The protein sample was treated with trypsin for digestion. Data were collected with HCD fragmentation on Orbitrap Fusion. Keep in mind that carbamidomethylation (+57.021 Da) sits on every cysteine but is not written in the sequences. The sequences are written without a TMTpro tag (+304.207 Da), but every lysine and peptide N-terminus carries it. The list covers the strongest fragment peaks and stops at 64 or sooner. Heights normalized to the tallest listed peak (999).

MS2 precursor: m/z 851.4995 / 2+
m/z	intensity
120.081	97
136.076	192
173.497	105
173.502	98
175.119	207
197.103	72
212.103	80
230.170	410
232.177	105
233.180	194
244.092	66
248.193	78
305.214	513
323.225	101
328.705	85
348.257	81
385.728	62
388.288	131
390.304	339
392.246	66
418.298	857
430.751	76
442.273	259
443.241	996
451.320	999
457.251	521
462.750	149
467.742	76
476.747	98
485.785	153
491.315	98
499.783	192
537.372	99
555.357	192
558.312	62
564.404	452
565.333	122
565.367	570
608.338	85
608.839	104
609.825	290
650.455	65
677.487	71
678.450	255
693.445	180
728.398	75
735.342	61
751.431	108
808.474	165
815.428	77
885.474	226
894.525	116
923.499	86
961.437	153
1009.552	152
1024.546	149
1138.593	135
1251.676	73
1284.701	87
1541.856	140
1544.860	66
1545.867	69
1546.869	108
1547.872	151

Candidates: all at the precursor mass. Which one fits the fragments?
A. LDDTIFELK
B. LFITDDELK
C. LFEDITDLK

Answer: B
Matched b and y ion counts: 8 for A, 14 for B and 7 for C.

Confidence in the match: confident, 99%
Fragment assignments: {"120.081": "immonium F", "305.214": "cleaved tag", "390.304": "a1", "418.298": "b1", "451.320": "y1", "537.372": "a2", "564.404": "y2", "565.367": "b2", "650.455": "a3", "678.450": "b3", "693.445": "y3", "808.474": "y4", "894.525": "b5", "923.499": "y5", "1009.552": "b6", "1024.546": "y6", "1138.593": "b7", "1251.676": "b8", "1284.701": "y8"}
Likely interfering peptide: IM[+15.9949]YSHLVDYFPEYDGPQR (3+), giving y1 175.119, y4 457.251, b2 565.333, b3 728.398, y6 735.342, b4 815.428, y8 961.437